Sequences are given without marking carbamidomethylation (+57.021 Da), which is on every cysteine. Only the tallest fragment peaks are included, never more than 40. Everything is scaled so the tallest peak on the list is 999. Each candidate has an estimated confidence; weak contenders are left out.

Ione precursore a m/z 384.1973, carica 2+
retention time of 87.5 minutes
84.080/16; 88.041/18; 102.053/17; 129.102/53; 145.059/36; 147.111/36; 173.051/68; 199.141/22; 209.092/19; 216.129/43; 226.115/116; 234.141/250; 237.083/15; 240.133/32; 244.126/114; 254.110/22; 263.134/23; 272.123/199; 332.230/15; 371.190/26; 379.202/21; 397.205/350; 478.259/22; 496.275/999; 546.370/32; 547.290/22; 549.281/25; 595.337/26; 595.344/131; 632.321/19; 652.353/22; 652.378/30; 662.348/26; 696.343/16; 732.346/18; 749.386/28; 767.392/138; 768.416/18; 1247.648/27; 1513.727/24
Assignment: DGVVYSK
Match probability: 0.99
Elemental formula: C34H54N8O12 | Explained intensity: 82% | Observed mass: 766.380 Da
Peak annotations: imm(K-NH3) at 84.08; a1 at 88.04; y1-H2O at 129.10; a2 at 145.06; y1 at 147.11; int. VV at 199.14; y2-H2O at 216.13; y2 at 234.14; y4-NH3^2+ at 240.13; a3 at 244.13; b3-H2O at 254.11; b3 at 272.12; b4 at 371.19; y3-H2O at 379.20; y3 at 397.21; y4-H2O at 478.26; y4 at 496.28; y5 at 595.34; y6 at 652.38; prec at 767.39

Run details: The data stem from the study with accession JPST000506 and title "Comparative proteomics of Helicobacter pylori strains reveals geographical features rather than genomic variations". Sample details: organism: Helicobacter pylori. Protease used: trypsin.